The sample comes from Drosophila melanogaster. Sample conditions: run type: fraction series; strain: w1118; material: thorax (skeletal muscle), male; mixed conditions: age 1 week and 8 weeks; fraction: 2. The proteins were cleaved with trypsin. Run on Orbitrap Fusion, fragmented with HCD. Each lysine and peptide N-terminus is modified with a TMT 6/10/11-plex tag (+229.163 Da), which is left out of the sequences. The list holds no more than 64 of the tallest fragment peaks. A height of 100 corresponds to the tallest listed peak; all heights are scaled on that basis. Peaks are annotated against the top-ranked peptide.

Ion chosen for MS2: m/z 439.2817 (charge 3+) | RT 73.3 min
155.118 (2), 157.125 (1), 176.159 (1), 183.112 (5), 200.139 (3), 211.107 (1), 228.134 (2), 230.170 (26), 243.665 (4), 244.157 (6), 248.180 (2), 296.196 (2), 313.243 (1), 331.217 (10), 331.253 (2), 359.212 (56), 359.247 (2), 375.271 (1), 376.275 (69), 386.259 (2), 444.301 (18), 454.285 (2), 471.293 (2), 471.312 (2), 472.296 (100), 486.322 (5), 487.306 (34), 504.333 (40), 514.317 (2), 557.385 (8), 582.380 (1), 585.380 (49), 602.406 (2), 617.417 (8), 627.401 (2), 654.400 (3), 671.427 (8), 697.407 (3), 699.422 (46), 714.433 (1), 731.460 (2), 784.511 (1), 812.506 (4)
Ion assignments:
m/z 376.275: y1 +K
m/z 504.333: y2 +Q
m/z 617.417: y3 +L
m/z 731.460: y4 +N
m/z 359.212: b1 +E
m/z 472.296: b2 +L
m/z 585.380: b3 +L
m/z 699.422: b4 +N
m/z 812.506: b5 +L
m/z 359.247: y1-NH3
m/z 486.322: y2-H2O
m/z 487.306: y2-NH3
m/z 244.157: y2-NH3++
m/z 714.433: y4-NH3
m/z 454.285: b2-H2O
m/z 331.217: a1
m/z 444.301: a2
m/z 557.385: a3
m/z 671.427: a4
m/z 784.511: a5
m/z 200.139: int(LN-CO)
m/z 228.134: int(LN)
m/z 230.170: cleaved tag
Match: ELLNLQK 0.99
Elemental formula: C54[13C]8H108N12[15N]2O16
Precursor neutral mass: 1314.823 Da